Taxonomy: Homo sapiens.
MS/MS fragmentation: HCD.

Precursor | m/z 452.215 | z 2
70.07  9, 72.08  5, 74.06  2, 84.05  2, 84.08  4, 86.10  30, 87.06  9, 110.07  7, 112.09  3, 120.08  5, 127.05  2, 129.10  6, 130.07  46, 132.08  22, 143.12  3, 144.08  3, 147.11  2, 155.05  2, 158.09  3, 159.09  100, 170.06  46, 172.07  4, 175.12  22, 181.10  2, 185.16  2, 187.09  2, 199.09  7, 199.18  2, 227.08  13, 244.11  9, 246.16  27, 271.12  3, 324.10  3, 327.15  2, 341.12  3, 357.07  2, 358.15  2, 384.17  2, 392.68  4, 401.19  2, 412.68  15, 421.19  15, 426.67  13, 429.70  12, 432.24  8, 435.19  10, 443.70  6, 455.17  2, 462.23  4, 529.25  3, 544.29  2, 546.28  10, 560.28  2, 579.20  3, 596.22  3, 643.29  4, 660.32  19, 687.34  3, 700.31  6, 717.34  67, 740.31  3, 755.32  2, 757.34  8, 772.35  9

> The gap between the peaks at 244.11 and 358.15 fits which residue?
A difference of 114.04 is observed; it matches asparagine (N), residue mass 114.04.

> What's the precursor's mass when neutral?
902.415 Da, found by subtracting 1.00728 from the m/z and multiplying the difference by 2.

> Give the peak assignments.
ion	m/z
immonium N	87.06
immonium R-NH3	112.09
y1-NH3	158.09
immonium W	159.09
int. GN	172.07
y1	175.12
b2	244.11
y2	246.16
b3-NH3	341.12
b3	358.15
y3	432.24
parent-NH3^2	443.70
b4-NH3	455.17
y4-NH3	529.25
y4	546.28
y5-NH3	643.29
y5	660.32
y6-NH3	700.31
y6	717.34

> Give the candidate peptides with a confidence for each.
WGNNWAR - firm

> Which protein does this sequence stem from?
Protein NipSnap homolog 1 (NIPSNAP1, Q9BPW8), residues 200 to 206.